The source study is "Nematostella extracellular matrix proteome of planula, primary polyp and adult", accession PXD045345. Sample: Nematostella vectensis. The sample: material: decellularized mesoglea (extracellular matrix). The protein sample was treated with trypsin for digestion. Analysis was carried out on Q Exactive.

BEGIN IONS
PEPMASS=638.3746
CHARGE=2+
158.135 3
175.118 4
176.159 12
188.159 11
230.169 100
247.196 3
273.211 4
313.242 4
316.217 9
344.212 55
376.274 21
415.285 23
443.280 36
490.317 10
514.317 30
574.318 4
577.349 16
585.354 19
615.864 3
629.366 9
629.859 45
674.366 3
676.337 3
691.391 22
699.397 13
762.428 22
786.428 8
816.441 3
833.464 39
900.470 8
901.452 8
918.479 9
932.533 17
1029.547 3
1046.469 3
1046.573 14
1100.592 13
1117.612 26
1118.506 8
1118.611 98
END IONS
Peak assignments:
* 376.274 = y1 +K[TMT6plex]
* 490.317 = y2 +N
* 577.349 = y3 +S
* 691.391 = y4 +N
* 762.428 = y5 +A
* 833.464 = y6 +A
* 932.533 = y7 +V
* 344.212 = b1 +[TMT6plex]-N
* 443.280 = b2 +V
* 514.317 = b3 +A
* 585.354 = b4 +A
* 699.397 = b5 +N
* 786.428 = b6 +S
* 900.470 = b7 +N
* 674.366 = y4-NH3
* 816.441 = y6-NH3
* 316.217 = a1
* 415.285 = a2
* 629.366 = prec-H2O²⁺
* 629.859 = prec-NH3²⁺
* 230.169 = intact tag
Call: [TMT6plex]-NVAANSNK[TMT6plex] (prob. 99%)
Monoisotopic mass: 1274.7348 Da
Precursor mass error: -0.2 ppm
From protein: Rho GTPase-activating protein 26 (NEMVEDRAFT_v1g201260, A7RS04)